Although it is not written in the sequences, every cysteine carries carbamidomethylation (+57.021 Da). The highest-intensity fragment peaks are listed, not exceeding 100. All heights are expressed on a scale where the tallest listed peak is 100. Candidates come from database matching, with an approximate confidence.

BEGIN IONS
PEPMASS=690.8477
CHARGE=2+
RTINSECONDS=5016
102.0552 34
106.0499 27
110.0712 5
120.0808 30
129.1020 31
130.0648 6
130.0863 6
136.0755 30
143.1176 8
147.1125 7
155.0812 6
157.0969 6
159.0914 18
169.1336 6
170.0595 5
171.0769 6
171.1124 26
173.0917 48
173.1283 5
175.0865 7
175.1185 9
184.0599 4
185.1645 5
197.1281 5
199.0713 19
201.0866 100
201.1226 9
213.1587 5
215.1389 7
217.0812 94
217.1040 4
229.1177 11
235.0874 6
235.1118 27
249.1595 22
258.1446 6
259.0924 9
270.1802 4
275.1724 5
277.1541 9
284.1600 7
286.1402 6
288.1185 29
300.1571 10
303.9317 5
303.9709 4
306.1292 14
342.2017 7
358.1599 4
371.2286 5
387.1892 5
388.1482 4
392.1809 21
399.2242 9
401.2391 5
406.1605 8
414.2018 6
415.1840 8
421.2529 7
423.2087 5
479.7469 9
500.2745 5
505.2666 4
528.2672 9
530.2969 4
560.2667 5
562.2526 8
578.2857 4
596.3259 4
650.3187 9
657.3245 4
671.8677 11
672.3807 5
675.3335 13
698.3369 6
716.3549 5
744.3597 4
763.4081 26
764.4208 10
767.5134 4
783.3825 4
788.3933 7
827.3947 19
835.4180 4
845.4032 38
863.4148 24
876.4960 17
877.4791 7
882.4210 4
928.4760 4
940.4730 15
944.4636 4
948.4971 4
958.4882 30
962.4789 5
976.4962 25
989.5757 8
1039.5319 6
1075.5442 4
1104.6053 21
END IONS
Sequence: IGVEEFSTLVAES, 99%
Modifications: none
Chemical formula: C61H97N13O23
Calculated monoisotopic mass: 1379.6820 Da
Explained intensity: 39%
Backbone bonds with an ion: 9 of 12
From protein: Parvalbumin alpha (Pvalb, P32848)
Location: 98-110
Taxon: Mus musculus
Labelled peaks:
- immonium E, 102.0552
- y1, 106.0499
- immonium F, 120.0808
- a2, 143.1176
- b2, 171.1124
- y2-H2O, 217.0812
- b3, 270.1802
- internal GVE, 286.1402
- y3-H2O, 288.1185
- internal VAE, 300.1571
- y3, 306.1292
- internal VEE, 358.1599
- a4, 371.2286
- y4-H2O, 387.1892
- internal EEF-H2O, 388.1482
- b4, 399.2242
- internal STLV, 401.2391
- internal EEF, 406.1605
- internal GVEE, 415.1840
- y5-H2O, 500.2745
- b5, 528.2672
- b6-H2O, 657.3245
- b6, 675.3335
- b7-H2O, 744.3597
- y8-H2O, 835.4180
- b8-H2O, 845.4032
- b8, 863.4148
- a9, 948.4971
- b9-H2O, 958.4882
- b9, 976.4962

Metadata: The sample originates from Mus musculus. Peptides were produced with trypsin as the protease. Fragmentation was carried out by HCD, with Q Exactive HF as the instrument.